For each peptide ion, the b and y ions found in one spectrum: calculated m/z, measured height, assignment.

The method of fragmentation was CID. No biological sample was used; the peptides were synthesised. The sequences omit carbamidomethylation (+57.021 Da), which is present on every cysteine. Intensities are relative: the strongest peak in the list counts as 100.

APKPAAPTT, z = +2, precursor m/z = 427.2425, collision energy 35
  169.097	5 (b2)
  221.113	5 (y2)
  297.192	17 (b3)
  317.190	20 (b7^2)
  318.166	72 (y3)
  367.713	72 (b8^2)
  389.203	9 (y4)
  391.724	36 (y8^2)
  394.245	2 (b4)
  465.282	9 (b5)
  536.319	100 (b6)
  557.293	24 (y6)
  633.372	4 (b7)
  685.388	13 (y7)
  734.420	32 (b8)
  782.441	2 (y8)

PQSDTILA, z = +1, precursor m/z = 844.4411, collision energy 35
  313.151	13 (b3)
  417.271	6 (y4)
  428.178	97 (b4)
  529.225	16 (b5)
  619.330	4 (y6)
  642.309	100 (b6)
  755.393	82 (b7)

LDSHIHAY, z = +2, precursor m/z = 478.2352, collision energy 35
  182.081	36 (y1)
  229.118	14 (b2)
  252.134	1 (y4^2)
  253.118	26 (y2)
  283.650	6 (b5^2)
  316.150	3 (b3)
  320.664	5 (y5^2)
  352.180	17 (b6^2)
  364.180	100 (y6^2)
  387.698	65 (b7^2)
  390.177	13 (y3)
  421.693	22 (y7^2)
  453.209	9 (b4)
  503.261	17 (y4)
  566.293	9 (b5)
  640.320	8 (y5)
  703.352	31 (b6)
  727.352	28 (y6)
  774.389	21 (b7)
  842.379	7 (y7)

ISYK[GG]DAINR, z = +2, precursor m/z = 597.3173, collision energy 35
  175.119	1 (y1)
  201.123	2 (b2)
  289.162	14 (y2)
  402.246	10 (y3)
  415.728	7 (y6^2)
  473.283	16 (y4)
  497.259	71 (y7^2)
  510.261	1 (b8^2)
  540.775	62 (y8^2)
  588.310	100 (y5)
  606.325	6 (b4)
  721.352	9 (b5)
  792.389	6 (b6)
  830.448	14 (y6)
  905.473	12 (b7)
  993.511	7 (y7)
  1019.516	4 (b8)
  1080.543	4 (y8)

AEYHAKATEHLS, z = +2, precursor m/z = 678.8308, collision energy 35
  356.193	3 (y3)
  485.235	2 (y4)
  497.259	7 (y9^2)
  501.209	9 (b4)
  569.767	48 (b10^2)
  572.246	13 (b5)
  578.791	31 (y10^2)
  586.283	4 (y5)
  626.309	100 (b11^2)
  643.312	3 (y11^2)
  657.320	9 (y6)
  700.341	3 (b6)
  771.378	2 (b7)
  785.415	8 (y7)
  856.452	12 (y8)
  872.426	1 (b8)
  993.511	3 (y9)
  1001.469	5 (b9)
  1138.528	3 (b10)
  1156.575	1 (y10)

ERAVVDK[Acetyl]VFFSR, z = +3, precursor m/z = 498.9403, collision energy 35
  175.119	1 (y1)
  262.151	10 (y2)
  278.648	19 (y4^2)
  286.151	2 (b2)
  328.182	8 (y5^2)
  409.219	32 (y3)
  413.235	5 (y6^2)
  420.732	36 (b7^2)
  456.257	30 (b4)
  470.748	80 (y7^2)
  520.282	3 (y8^2)
  543.801	19 (b9^2)
  555.325	7 (b5)
  556.288	100 (y4)
  617.335	7 (b10^2)
  655.356	21 (y5)
  660.851	5 (b11^2)
  670.352	3 (b6)
  840.457	15 (b7)
  939.526	8 (b8)
  940.489	4 (y7)

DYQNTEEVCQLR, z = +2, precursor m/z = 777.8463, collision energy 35
  279.098	4 (b2)
  288.203	11 (y2)
  407.156	8 (b3)
  416.262	18 (y3)
  521.199	8 (b4)
  576.292	100 (y4)
  622.247	26 (b5)
  638.801	41 (y10^2)
  675.361	36 (y5)
  720.333	6 (y11^2)
  751.289	21 (b6)
  804.403	44 (y6)
  880.332	13 (b7)
  933.446	42 (y7)
  979.400	47 (b8)
  1034.494	24 (y8)
  1139.431	9 (b9)
  1148.536	38 (y9)
  1267.490	9 (b10)
  1276.595	3 (y10)
  1380.574	21 (b11)

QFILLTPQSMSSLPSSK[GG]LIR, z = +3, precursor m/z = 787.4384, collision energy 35
  276.134	5 (b2)
  288.203	2 (y2)
  389.218	13 (b3)
  401.287	4 (y3)
  457.775	28 (y7^2)
  502.302	6 (b4)
  514.317	6 (y8^2)
  557.833	2 (y9^2)
  601.349	5 (y10^2)
  615.386	13 (b5)
  643.425	4 (y4)
  666.869	3 (y11^2)
  710.385	6 (y12^2)
  716.434	9 (b6)
  730.457	7 (y5)
  774.414	1 (y13^2)
  813.487	2 (b7)
  817.489	5 (y6)
  822.941	65 (y14^2)
  873.464	79 (y15^2)
  914.542	100 (y7)
  930.006	32 (y16^2)
  941.545	3 (b8)
  980.514	2 (b17^2)
  1027.626	7 (y8)
  1028.578	5 (b9)
  1037.056	1 (b18^2)
  1093.598	1 (b19^2)
  1114.658	5 (y9)
  1116.625	3 (y19^2)
  1201.690	6 (y10)
  1332.730	1 (y11)
  1333.682	1 (b12)
  1419.762	1 (y12)
  1446.766	2 (b13)

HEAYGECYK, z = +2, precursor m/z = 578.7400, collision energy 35
  267.109	34 (b2)
  310.176	4 (y2)
  338.146	7 (b3)
  470.207	11 (y3)
  501.209	8 (b4)
  558.231	1 (b5)
  599.249	1 (y4)
  656.271	17 (y5)
  687.273	8 (b6)
  819.334	29 (y6)
  847.304	7 (b7)
  890.371	100 (y7)
  1010.367	8 (b8)
  1019.414	37 (y8)

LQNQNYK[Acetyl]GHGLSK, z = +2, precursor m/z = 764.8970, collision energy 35
  234.145	10 (y2)
  242.150	12 (b2)
  347.229	5 (y3)
  356.193	4 (b3)
  404.250	36 (y4)
  466.253	1 (y8^2)
  484.251	7 (b4)
  494.746	1 (b8^2)
  523.275	10 (y9^2)
  541.309	24 (y5)
  563.275	18 (b9^2)
  587.304	7 (y10^2)
  591.786	7 (b10^2)
  598.331	79 (y6)
  644.326	100 (y11^2)
  648.328	10 (b11^2)
  691.844	22 (b12^2)
  708.355	26 (y12^2)
  768.436	2 (y7)
  931.463	49 (b7)
  988.485	3 (b8)
  1045.542	55 (y9)
  1125.544	43 (b9)
  1173.601	10 (y10)
  1182.565	10 (b10)
  1287.644	46 (y11)
  1295.649	27 (b11)
  1382.681	5 (b12)